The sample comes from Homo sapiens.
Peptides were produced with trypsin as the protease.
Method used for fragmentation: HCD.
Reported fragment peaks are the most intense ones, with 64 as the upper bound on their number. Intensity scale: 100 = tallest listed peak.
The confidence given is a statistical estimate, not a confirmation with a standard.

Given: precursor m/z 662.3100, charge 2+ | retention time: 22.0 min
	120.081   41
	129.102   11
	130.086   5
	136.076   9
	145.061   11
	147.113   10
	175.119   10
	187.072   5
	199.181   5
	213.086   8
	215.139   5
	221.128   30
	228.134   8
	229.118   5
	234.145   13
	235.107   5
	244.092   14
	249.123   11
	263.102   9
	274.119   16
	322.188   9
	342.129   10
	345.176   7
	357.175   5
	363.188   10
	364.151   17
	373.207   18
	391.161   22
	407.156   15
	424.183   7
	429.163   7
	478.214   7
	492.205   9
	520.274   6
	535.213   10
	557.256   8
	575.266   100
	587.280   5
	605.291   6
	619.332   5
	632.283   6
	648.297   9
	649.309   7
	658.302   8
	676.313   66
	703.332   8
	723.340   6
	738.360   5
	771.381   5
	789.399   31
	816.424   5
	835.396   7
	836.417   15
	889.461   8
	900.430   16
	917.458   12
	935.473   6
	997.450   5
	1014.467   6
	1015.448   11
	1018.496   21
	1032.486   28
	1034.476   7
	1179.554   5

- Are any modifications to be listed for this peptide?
  Yes, record carbamylation on the N-terminus.

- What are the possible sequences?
  (carb)-TFDQLTPDESK 99%

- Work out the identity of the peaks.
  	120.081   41 imm. F
	129.102   11 y1-H2O
	130.086   5 y1-NH3
	136.076   9 ?
	145.061   11 b1
	147.113   10 y1
	175.119   10 ?
	187.072   5 ?
	199.181   5 ?
	213.086   8 internal PD
	215.139   5 internal LT
	221.128   30 ?
	228.134   8 ?
	229.118   5 ?
	234.145   13 y2
	235.107   5 internal FD-CO
	244.092   14 internal DQ
	249.123   11 ?
	263.102   9 internal FD
	274.119   16 b2-H2O
	322.188   9 ?
	342.129   10 internal PDE
	345.176   7 y3-H2O
	357.175   5 internal DQL
	363.188   10 y3
	364.151   17 ?
	373.207   18 ?
	391.161   22 internal FDQ
	407.156   15 b3
	424.183   7 ?
	429.163   7 internal PDES
	478.214   7 y4
	492.205   9 ?
	520.274   6 ?
	535.213   10 b4
	557.256   8 y5-H2O
	575.266   100 y5
	587.280   5 ?
	605.291   6 ?
	619.332   5 ?
	632.283   6 ?
	648.297   9 b5
	649.309   7 ?
	658.302   8 y6-H2O
	676.313   66 y6
	703.332   8 ?
	723.340   6 ?
	738.360   5 ?
	771.381   5 y7-H2O
	789.399   31 y7
	816.424   5 ?
	835.396   7 ?
	836.417   15 ?
	889.461   8 ?
	900.430   16 y8-NH3
	917.458   12 y8
	935.473   6 ?
	997.450   5 ?
	1014.467   6 y9-H2O
	1015.448   11 y9-NH3
	1018.496   21 ?
	1032.486   28 y9
	1034.476   7 ?
	1179.554   5 y10

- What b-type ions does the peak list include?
  b1, b3, b4 and b5.